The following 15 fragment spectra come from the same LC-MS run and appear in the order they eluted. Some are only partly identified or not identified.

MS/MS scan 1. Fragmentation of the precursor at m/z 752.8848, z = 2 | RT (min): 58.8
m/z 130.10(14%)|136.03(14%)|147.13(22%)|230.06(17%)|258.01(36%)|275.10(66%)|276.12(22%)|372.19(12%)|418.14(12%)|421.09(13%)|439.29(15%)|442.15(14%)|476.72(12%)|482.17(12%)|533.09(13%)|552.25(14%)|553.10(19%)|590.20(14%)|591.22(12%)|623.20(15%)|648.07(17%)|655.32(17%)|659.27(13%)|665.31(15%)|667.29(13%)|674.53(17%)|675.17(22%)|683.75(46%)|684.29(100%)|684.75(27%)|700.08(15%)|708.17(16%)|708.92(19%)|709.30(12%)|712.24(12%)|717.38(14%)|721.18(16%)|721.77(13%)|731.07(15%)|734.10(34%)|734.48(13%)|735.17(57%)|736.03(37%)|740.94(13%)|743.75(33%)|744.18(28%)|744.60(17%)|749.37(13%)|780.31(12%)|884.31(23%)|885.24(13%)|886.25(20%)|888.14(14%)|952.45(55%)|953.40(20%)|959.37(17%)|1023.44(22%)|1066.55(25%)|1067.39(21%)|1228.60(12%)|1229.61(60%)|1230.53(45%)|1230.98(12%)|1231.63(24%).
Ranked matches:
  HHYTQTAILYEK with an M+1 precursor | 0.99
Modified residues: none
Calculated mass: 1502.7518 Da
Intensity explained: 40%
Observed mass: 1503.755 Da (M+1 peak)
Annotation: {"130.10": "y(1)-17", "136.03": "imm(Y)", "147.13": "y(1)", "275.10": "b(2)", "276.12": "y(2)", "439.29": "y(3)", "476.72": "b(8)^2", "552.25": "y(4)", "665.31": "y(5)", "667.29": "b(5)", "684.29": "y(11)^2", "743.75": "precursor-18^2", "952.45": "b(8)", "953.40": "b(8) isotope", "1066.55": "y(9)", "1067.39": "y(9) isotope", "1228.60": "b(10)", "1229.61": "y(10)", "1230.53": "y(10) isotope"}

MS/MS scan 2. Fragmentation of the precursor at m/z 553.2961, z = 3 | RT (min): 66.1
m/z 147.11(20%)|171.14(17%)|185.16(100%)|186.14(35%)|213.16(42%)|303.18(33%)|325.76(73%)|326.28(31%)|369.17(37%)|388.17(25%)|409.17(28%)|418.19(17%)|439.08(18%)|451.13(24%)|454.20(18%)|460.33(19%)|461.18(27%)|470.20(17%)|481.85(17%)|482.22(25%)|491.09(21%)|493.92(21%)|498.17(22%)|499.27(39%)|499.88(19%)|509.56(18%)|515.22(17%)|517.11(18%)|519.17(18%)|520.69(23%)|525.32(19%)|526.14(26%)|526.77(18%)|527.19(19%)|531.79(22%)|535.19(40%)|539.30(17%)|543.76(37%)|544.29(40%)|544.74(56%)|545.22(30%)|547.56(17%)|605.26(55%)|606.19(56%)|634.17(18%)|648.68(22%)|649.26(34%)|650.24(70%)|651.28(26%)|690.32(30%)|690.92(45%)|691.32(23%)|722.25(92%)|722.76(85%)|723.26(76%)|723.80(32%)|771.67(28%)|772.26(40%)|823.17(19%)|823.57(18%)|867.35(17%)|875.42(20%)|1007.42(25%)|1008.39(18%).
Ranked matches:
  GKPAPAEGDPSPALPPR with an M+1 precursor | 0.99
Modified residues: none
Calculated mass: 1655.8631 Da
Intensity explained: 23%
Observed mass: 1656.866 Da (M+1 peak)
Annotation: {"185.16": "y(3)^2", "325.76": "y(6)^2", "369.17": "y(3)", "418.19": "y(8)^2", "451.13": "b(5)", "461.18": "b(10)^2", "482.22": "y(4)", "650.24": "y(6)", "690.32": "b(8)-18", "823.17": "b(9)", "1007.42": "b(11)", "1008.39": "b(11) isotope"}

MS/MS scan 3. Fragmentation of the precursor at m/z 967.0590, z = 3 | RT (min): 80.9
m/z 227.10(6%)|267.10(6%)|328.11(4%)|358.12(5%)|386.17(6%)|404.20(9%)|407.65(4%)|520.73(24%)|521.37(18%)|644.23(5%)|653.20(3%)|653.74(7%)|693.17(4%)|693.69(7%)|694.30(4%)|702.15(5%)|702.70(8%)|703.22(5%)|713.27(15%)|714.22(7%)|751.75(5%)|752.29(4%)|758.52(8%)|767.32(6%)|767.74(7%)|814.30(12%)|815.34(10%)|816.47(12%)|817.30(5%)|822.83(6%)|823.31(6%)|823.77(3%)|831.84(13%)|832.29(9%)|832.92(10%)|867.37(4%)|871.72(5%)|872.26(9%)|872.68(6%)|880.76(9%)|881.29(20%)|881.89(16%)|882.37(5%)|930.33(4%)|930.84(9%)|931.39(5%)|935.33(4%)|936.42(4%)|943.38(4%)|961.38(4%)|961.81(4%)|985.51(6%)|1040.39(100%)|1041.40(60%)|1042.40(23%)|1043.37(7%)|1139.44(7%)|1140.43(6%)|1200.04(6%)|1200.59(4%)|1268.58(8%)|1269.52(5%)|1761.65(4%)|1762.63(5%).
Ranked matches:
  EHHPEEGFS[+79.9663]GSEVEEVPETPC[+57.0215]GSHR | 0.45
  EHHPEEGFSGS[+79.9663]EVEEVPETPC[+57.0215]GSHR | 0.45
The fragments leave the site open.
Observed mass: 2898.155 Da
Annotation (first sequence): {"267.10": "b(2)", "386.17": "b(3)-18", "404.20": "b(3)", "407.65": "y(7)^2", "520.73": "y(9)^2", "653.74": "b(12)-98^2", "693.17": "b(12)-18^2", "702.15": "b(12)^2", "703.22": "b(13)-98^2", "713.27": "y(6)", "714.22": "y(6) isotope", "751.75": "b(13)^2", "767.32": "b(14)-98^2", "814.30": "y(7)", "816.47": "b(14)^2", "831.84": "b(15)-98^2", "880.76": "b(15)^2", "930.84": "b(16)^2", "935.33": "a(8)", "943.38": "y(8)", "1040.39": "y(9)", "1041.40": "y(9) isotope", "1139.44": "y(10)", "1140.43": "y(10) isotope", "1268.58": "y(11)", "1269.52": "y(11) isotope", "1761.65": "b(16)-98", "1762.63": "b(16)-98 isotope"}

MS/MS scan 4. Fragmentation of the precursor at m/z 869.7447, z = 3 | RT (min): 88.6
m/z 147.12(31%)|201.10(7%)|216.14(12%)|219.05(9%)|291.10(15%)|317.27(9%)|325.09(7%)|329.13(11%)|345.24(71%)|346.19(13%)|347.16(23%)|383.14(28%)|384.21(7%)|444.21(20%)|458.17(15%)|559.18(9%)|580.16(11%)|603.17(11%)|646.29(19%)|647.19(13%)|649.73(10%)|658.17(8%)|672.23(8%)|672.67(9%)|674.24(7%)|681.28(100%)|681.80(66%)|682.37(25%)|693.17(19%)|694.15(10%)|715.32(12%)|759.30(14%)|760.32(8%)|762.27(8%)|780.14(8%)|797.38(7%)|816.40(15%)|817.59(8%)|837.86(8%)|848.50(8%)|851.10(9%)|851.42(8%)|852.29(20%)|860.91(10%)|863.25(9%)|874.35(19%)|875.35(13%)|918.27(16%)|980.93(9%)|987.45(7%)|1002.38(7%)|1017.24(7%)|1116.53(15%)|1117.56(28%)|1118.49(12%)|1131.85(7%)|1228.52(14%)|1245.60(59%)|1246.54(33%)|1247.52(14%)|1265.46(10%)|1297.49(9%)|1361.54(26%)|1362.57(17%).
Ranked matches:
  SKLESGLTNGEEPM[+15.9949]DQDLSDVPTK with an M+1 precursor | 0.95
Modified residues: oxidation on M14
Calculated mass: 2605.2065 Da
Intensity explained: 56%
Observed mass: 2606.212 Da (M+1 peak)
Annotation: {"147.12": "y(1)", "216.14": "b(2)", "329.13": "b(3)", "345.24": "y(3)", "444.21": "y(4)", "458.17": "b(4)", "559.18": "y(5) or y(10)^2", "646.29": "y(6)", "681.28": "y(12)^2", "715.32": "b(7)", "759.30": "y(7)", "760.32": "y(7) isotope", "816.40": "b(8)", "817.59": "b(8) isotope", "874.35": "y(8)", "875.35": "y(8) isotope", "980.93": "b(18)^2", "987.45": "b(10)", "1002.38": "y(9)", "1116.53": "b(11)", "1117.56": "y(10)", "1118.49": "y(10) isotope", "1131.85": "b(21)^2", "1228.52": "b(12)-17", "1245.60": "b(12)", "1246.54": "b(12) isotope", "1361.54": "y(12)", "1362.57": "y(12) isotope"}

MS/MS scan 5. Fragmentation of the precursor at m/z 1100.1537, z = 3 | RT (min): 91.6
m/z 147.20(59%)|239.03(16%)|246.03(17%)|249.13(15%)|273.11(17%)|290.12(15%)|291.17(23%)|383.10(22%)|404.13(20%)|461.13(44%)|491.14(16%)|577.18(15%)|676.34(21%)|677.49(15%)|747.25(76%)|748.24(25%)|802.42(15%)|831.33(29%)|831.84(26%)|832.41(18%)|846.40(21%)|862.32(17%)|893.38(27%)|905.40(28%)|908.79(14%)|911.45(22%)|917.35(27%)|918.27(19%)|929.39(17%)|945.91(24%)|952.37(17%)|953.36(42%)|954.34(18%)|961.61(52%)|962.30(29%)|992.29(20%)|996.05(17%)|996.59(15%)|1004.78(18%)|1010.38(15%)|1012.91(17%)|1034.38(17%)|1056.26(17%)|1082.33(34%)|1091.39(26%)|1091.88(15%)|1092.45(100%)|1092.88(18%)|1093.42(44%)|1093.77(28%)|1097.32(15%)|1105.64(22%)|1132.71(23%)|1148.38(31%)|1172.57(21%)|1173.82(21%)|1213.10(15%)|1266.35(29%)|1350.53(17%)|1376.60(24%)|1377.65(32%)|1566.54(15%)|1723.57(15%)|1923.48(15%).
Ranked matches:
  DKADFAVVAGDEASPTTGGSSGENEGTAGSAGPC[+57.0215]K with an M+1 precursor | 0.90
Modified residues: carbamidomethylation on C34
Calculated mass: 3296.4375 Da
Intensity explained: 40%
Observed mass: 3297.439 Da (M+1 peak)
Annotation: {"147.20": "y(1)", "290.12": "y(2)-17", "404.13": "y(3)", "461.13": "y(4)", "577.18": "b(5)", "676.34": "y(7)", "747.25": "y(8) or b(7)", "831.33": "y(9)-17", "846.40": "b(8)", "862.32": "y(19)^2", "905.40": "y(10)", "917.35": "b(9)", "918.27": "b(9) isotope", "952.37": "y(21)-18^2", "961.61": "y(21)^2", "996.05": "y(22)-18^2", "1004.78": "y(22)^2", "1034.38": "y(11)", "1093.77": "precursor-18^3", "1132.71": "b(24)^2", "1148.38": "y(12)", "1376.60": "b(14)", "1723.57": "y(19)"}

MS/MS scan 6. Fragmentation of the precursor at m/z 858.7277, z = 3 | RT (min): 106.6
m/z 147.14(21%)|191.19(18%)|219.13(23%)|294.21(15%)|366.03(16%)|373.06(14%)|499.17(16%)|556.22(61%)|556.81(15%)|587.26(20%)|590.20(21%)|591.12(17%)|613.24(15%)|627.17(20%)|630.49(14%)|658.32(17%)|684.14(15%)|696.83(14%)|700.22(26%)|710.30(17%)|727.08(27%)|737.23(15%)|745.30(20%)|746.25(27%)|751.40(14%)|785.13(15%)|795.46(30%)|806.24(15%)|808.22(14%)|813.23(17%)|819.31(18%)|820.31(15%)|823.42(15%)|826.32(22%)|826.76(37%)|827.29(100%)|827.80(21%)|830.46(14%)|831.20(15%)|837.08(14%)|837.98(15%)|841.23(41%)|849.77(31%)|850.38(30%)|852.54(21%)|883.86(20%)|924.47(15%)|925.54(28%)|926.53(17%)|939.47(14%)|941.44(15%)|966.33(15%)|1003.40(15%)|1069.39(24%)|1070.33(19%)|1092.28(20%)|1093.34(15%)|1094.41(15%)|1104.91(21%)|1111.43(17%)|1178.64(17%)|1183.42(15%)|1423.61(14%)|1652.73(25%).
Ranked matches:
  AFM[+15.9949]ADQQLPYWVQC[+57.0215]TKPEC[+57.0215]GK with an M+1 precursor | 0.75
  none of these | 0.25
Observed mass: 2573.161 Da (M+1 peak)
Annotation: {"147.14": "y(1)", "191.19": "a(2)", "219.13": "b(2)", "366.03": "b(3)", "590.20": "y(5)", "696.83": "y(11)^2", "808.22": "b(7)", "819.31": "y(7)", "827.29": "y(13)^2", "852.54": "precursor-18^3", "883.86": "y(14)^2", "1069.39": "y(17)^2", "1104.91": "y(18)^2", "1652.73": "y(13)"}

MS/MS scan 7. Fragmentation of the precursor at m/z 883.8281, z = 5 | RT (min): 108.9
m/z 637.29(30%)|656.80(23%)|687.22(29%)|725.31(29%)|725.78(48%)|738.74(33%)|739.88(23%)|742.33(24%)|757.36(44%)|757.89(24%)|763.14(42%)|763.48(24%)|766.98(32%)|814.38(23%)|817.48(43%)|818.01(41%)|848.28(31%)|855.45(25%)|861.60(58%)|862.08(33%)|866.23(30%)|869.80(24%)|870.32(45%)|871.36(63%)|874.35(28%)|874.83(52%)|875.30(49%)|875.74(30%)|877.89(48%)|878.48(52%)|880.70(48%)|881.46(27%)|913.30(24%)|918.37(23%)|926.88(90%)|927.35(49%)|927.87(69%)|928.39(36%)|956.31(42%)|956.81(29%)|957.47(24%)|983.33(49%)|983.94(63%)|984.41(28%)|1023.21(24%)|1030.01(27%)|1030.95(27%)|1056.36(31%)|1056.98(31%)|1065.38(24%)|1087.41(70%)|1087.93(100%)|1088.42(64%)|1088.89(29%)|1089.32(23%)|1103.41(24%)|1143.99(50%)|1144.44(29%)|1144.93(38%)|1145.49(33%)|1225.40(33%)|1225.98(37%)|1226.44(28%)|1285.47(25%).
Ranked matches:
  IPVDASKPNPNDVEFDNLYLDM[+15.9949]N[+0.9840]GIIHPC[+57.0215]THPEDKPAPK | 0.80
  IPVDASKPNPNDVEFDNLYLDM[+15.9949]NGIIHPC[+57.0215]THPEDKPAPK with an M+1 precursor | 0.05
Deamidation and a 13C precursor both add about 1 Da.
Observed mass: 4414.104 Da
Annotation (first sequence): {"1030.01": "y(18)^2", "1065.38": "b(19)^2", "1087.93": "y(19)^2", "1143.99": "y(20)^2", "1225.98": "y(21)^2"}

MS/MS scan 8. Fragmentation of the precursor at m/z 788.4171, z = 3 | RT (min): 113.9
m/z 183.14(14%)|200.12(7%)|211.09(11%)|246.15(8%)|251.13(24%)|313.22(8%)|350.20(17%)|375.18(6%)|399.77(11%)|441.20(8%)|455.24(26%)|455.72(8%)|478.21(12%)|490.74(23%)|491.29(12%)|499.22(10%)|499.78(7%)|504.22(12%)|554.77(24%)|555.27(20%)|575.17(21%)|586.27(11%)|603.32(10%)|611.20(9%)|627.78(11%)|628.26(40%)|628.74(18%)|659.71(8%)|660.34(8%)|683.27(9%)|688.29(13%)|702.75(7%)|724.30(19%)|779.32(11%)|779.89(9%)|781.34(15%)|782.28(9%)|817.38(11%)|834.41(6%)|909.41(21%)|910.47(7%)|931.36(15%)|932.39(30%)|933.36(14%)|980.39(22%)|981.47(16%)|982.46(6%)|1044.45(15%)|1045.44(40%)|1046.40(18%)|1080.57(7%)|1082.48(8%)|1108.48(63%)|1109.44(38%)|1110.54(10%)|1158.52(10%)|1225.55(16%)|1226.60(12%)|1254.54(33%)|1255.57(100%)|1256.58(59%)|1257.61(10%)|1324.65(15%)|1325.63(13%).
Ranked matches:
  VGRPSNIGQAQPIIDQ[+0.9840]LAEEAR | 0.98
Modified residues: deamidation on Q16
Calculated mass: 2362.2241 Da
Intensity explained: 64%
Observed mass: 2362.229 Da
Annotation: {"246.15": "y(2)", "313.22": "b(3)", "375.18": "y(3)", "455.24": "b(9)^2", "490.74": "b(10)^2", "504.22": "y(4)", "554.77": "b(11)^2", "575.17": "y(5)", "603.32": "b(12)^2", "611.20": "b(6)", "628.26": "y(11)^2", "660.34": "b(13)^2", "683.27": "y(12)-18^2", "688.29": "y(6)", "724.30": "b(7)", "781.34": "b(8)", "782.28": "b(8) isotope", "817.38": "y(7)", "909.41": "b(9)", "910.47": "b(9) isotope", "932.39": "y(8)", "933.36": "y(8) isotope", "980.39": "b(10)", "981.47": "b(10) isotope", "1045.44": "y(9)", "1046.40": "y(9) isotope", "1108.48": "b(11)", "1109.44": "b(11) isotope", "1158.52": "y(10)", "1255.57": "y(11)", "1256.58": "y(11) isotope"}

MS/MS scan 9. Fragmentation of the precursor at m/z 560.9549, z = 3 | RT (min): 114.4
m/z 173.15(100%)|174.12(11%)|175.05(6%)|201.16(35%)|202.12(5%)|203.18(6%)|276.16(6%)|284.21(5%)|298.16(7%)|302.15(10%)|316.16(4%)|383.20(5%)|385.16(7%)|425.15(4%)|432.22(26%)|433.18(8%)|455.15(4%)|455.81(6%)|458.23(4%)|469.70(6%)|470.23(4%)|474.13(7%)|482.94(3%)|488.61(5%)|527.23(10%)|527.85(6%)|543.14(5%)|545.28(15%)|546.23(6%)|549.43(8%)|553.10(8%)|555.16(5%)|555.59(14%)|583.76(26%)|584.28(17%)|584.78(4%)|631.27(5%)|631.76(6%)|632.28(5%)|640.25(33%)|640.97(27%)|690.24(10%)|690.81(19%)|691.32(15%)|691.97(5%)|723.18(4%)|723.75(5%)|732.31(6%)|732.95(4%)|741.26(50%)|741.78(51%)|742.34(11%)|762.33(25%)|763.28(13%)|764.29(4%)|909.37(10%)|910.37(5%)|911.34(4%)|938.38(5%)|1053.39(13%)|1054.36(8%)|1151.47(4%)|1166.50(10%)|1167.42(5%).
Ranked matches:
  SITVQELM[+15.9949]GC[+57.0215]LGVTR with an M+1 precursor | 0.99
Modified residues: oxidation on M8 and carbamidomethylation on C10
Calculated mass: 1678.8382 Da
Intensity explained: 43%
Observed mass: 1679.843 Da (M+1 peak)
Annotation: {"173.15": "a(2)", "201.16": "b(2)", "276.16": "y(2)", "284.21": "b(3)-18", "302.15": "b(3)", "383.20": "b(4)-18", "432.22": "y(4)", "433.18": "y(4) isotope", "455.15": "y(8)^2", "527.23": "y(5)-18", "545.28": "y(5)", "546.23": "y(5) isotope", "640.25": "y(11)^2", "690.24": "y(12)^2", "762.33": "y(7)", "763.28": "y(7) isotope", "909.37": "y(8)", "910.37": "y(8) isotope", "1151.47": "y(10)"}

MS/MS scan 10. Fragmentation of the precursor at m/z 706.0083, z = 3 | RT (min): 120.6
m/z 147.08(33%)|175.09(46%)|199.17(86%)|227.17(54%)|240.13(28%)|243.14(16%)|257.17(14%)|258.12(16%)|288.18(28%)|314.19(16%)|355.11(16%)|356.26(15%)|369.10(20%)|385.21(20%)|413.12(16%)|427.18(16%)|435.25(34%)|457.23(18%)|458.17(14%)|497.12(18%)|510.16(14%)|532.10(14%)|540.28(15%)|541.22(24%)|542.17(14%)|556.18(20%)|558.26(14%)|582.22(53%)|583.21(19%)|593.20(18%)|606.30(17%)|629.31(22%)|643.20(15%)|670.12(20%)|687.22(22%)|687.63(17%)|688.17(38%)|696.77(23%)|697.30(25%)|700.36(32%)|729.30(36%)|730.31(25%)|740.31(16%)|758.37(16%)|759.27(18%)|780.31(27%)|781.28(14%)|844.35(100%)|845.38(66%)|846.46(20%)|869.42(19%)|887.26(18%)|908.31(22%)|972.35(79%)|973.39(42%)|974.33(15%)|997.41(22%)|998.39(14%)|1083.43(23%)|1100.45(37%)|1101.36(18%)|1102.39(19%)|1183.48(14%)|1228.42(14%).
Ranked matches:
  LLETTAEEQQQDFM[+15.9949]FLR with an M+1 precursor | 0.99
Modified residues: oxidation on M14
Calculated mass: 2113.9990 Da
Intensity explained: 55%
Observed mass: 2115.003 Da (M+1 peak)
Annotation: {"175.09": "y(1)", "199.17": "a(2)", "227.17": "b(2)", "288.18": "y(2)", "435.25": "y(3)", "457.23": "b(4)", "540.28": "b(5)-18", "558.26": "b(5)", "582.22": "y(4)", "583.21": "y(4) isotope", "629.31": "b(6)", "729.30": "y(5)", "740.31": "b(7)-18", "758.37": "b(7)", "844.35": "y(6)", "845.38": "y(6) isotope", "869.42": "b(8)-18", "887.26": "b(8)", "972.35": "y(7)", "973.39": "y(7) isotope", "997.41": "b(9)-18", "998.39": "b(9)-18 isotope", "1083.43": "y(8)-17", "1100.45": "y(8)", "1101.36": "y(8) isotope", "1228.42": "y(9)"}

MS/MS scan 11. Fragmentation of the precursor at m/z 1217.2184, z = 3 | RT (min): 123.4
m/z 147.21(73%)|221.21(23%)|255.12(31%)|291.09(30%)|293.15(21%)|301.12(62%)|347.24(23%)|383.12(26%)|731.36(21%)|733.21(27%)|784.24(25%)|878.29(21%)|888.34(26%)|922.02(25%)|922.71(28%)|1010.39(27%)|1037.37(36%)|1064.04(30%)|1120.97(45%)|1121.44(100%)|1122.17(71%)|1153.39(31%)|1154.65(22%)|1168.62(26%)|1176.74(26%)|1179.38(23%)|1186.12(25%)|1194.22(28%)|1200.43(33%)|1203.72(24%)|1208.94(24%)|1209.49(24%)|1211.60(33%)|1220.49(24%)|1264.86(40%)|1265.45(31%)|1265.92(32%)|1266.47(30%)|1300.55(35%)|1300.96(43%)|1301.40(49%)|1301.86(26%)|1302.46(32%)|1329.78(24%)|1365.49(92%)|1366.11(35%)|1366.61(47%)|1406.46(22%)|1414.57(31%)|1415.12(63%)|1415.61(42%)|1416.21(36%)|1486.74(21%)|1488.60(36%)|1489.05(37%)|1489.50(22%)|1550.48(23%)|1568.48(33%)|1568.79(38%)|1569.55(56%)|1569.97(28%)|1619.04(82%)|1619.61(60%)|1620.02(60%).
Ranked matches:
  N[+0.9840]GQITC[+57.0215]FVEAC[+57.0215]QPAAC[+57.0215]PQPVKVEGAC[+57.0215]C[+57.0215]PVC[+57.0215]LK | 0.30
  NGQITC[+57.0215]FVEAC[+57.0215]QPAAC[+57.0215]PQ[+0.9840]PVKVEGAC[+57.0215]C[+57.0215]PVC[+57.0215]LK | 0.05
  none of these | 0.65
The fragments leave the site open.
Observed mass: 3648.633 Da
Annotation (first sequence): {"147.21": "y(1)", "301.12": "b(3)", "1037.37": "y(18)^2", "1120.97": "y(20)^2", "1211.60": "precursor-18^3", "1220.49": "b(22)-18^2 or b(22)-17^2", "1264.86": "y(22)^2", "1300.96": "y(23)^2", "1365.49": "y(24)^2", "1415.12": "y(25)^2", "1488.60": "y(26)^2 or b(13)-18", "1568.48": "y(27)^2", "1619.04": "y(28)^2"}

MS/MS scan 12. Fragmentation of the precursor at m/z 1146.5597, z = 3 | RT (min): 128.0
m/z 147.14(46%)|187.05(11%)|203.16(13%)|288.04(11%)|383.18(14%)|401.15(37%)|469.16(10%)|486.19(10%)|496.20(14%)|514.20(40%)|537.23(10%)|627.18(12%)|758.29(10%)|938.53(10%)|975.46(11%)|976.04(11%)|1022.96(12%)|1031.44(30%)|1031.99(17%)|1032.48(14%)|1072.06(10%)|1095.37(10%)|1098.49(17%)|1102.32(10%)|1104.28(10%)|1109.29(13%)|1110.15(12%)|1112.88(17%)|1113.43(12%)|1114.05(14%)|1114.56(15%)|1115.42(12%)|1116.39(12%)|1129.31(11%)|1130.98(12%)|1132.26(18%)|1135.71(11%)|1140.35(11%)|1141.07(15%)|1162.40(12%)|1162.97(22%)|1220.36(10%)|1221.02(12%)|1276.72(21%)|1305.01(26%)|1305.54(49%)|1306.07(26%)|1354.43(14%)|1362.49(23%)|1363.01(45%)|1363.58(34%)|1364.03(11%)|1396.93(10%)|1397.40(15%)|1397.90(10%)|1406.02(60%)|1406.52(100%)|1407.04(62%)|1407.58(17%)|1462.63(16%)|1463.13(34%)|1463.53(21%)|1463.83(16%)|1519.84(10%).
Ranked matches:
  ITADLLSN[+0.9840]GIDVYPQKEFDEDAEDRLVNEK | 0.80
  none of these | 0.20
Observed mass: 3436.657 Da
Annotation: {"147.14": "y(1)", "187.05": "a(2)", "383.18": "b(4)-18", "401.15": "b(4)", "496.20": "b(5)-18", "514.20": "b(5)", "537.23": "y(9)^2", "627.18": "b(6)", "758.29": "y(6)", "1031.44": "y(17)^2", "1112.88": "y(18)^2", "1114.56": "b(11)", "1115.42": "b(11) isotope", "1162.97": "y(19)^2", "1220.36": "y(20)^2", "1276.72": "y(21)^2", "1305.54": "y(22)^2", "1363.01": "y(23)^2", "1406.52": "y(24)^2", "1463.13": "y(25)^2"}

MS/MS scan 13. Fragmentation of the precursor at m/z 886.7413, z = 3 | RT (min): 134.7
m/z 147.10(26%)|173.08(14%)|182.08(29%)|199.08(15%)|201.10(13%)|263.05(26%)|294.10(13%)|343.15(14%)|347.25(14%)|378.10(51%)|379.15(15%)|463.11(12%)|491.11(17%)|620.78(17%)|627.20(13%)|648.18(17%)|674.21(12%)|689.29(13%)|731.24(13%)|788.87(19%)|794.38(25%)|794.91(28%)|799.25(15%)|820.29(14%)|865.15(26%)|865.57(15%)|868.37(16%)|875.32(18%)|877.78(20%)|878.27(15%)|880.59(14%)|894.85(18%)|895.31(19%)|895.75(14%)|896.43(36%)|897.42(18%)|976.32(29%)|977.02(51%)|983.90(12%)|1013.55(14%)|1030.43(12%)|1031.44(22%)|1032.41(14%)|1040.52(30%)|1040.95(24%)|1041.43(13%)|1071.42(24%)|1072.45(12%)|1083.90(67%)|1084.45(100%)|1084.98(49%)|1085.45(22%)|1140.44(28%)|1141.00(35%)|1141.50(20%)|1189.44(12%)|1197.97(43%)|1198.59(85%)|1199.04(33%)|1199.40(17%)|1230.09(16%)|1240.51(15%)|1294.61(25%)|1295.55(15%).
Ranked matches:
  DM[+15.9949]DLSQYVIRGDDEEWNEVLSK with an M+1 precursor | 0.99
Modified residues: oxidation on M2
Calculated mass: 2656.1963 Da
Intensity explained: 34%
Observed mass: 2657.202 Da (M+1 peak)
Annotation: {"147.10": "y(1)", "263.05": "b(2)", "347.25": "y(3)", "378.10": "b(3)", "379.15": "b(3) isotope", "491.11": "b(4)", "648.18": "b(11)^2", "689.29": "y(6)", "788.87": "y(13)^2", "799.25": "y(20)^3", "875.32": "y(7)", "880.59": "precursor-18^3", "895.31": "y(15)^2", "1040.52": "y(17)^2", "1084.45": "y(18)^2", "1141.00": "y(19)^2", "1197.97": "y(20)^2", "1294.61": "b(11)", "1295.55": "b(11) isotope"}

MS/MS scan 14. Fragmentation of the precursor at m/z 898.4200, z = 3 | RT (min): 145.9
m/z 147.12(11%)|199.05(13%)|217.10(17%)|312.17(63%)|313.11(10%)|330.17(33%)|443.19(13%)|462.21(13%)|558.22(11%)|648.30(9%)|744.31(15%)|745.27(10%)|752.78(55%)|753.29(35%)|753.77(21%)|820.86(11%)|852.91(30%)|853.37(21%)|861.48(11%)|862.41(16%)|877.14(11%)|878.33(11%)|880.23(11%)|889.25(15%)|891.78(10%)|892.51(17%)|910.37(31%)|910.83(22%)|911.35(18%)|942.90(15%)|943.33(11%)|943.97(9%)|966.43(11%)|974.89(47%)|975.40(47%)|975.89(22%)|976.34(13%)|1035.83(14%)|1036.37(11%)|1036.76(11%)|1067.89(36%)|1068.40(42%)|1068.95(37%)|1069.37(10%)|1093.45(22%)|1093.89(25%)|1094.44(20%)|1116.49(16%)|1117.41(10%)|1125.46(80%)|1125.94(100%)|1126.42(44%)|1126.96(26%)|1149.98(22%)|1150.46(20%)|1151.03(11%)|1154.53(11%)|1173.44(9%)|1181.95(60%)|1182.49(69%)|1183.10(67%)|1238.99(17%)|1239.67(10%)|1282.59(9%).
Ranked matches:
  DTILDWEDSLPDRDLM[+15.9949]LADEASR with an M+1 precursor | 0.85
  DTILDWEDSLP[+15.9949]DRDLMLADEASR with an M+1 precursor | 0.15
The fragments leave the site open.
Modified residues: oxidation on M16
Calculated mass: 2691.2334 Da
Intensity explained: 37%
Observed mass: 2692.238 Da (M+1 peak)
Annotation (first sequence): {"199.05": "b(2)-18", "217.10": "b(2)", "312.17": "b(3)-18", "330.17": "b(3)", "443.19": "b(4)", "462.21": "y(4)", "558.22": "b(5)", "648.30": "y(6)", "752.78": "y(13)^2", "852.91": "y(15)^2", "910.37": "y(16)^2", "975.40": "y(17)^2", "1068.40": "y(18)^2", "1116.49": "b(19)^2 or y(19)-18^2", "1125.94": "y(19)^2", "1182.49": "y(20)^2", "1238.99": "y(21)^2"}

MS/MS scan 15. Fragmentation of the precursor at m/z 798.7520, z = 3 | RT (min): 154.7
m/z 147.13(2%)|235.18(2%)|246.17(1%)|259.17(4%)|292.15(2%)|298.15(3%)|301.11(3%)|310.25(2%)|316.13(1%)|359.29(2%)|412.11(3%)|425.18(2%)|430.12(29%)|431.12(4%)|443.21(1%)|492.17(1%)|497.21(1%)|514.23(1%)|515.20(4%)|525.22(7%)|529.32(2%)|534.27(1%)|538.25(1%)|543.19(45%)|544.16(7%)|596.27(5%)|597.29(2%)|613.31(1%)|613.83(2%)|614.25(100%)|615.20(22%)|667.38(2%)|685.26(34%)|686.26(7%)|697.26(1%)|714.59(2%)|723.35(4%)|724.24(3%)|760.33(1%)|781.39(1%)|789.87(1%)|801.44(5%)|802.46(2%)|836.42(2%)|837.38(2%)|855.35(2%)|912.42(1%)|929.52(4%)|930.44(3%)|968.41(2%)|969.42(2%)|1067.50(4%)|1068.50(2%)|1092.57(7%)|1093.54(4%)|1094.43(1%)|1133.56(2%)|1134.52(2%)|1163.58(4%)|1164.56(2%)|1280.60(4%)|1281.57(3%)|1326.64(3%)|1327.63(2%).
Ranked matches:
  YQEALSYLVYAYQSNAGLLVK with an M+1 precursor | 0.90
Modified residues: none
Calculated mass: 2392.2315 Da
Intensity explained: 14%
Observed mass: 2393.234 Da (M+1 peak)
Annotation: {"147.13": "y(1)", "292.15": "b(2)", "801.44": "y(8)", "802.46": "y(8) isotope", "837.38": "b(7)-18", "855.35": "b(7)", "929.52": "y(9)", "930.44": "y(9) isotope", "968.41": "b(8)", "969.42": "b(8) isotope", "1067.50": "b(9)", "1068.50": "b(9) isotope", "1092.57": "y(10)", "1093.54": "y(10) isotope", "1163.58": "y(11)", "1164.56": "y(11) isotope", "1326.64": "y(12)", "1327.63": "y(12) isotope"}

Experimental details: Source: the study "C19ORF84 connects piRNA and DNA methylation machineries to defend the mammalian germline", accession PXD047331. This one is from Mus musculus. Proteins were subjected to digestion with trypsin. Which instrument and fragmentation? Orbitrap Fusion Lumos and HCD. Fragments were measured at unit resolution, so match them within 0.5 m/z.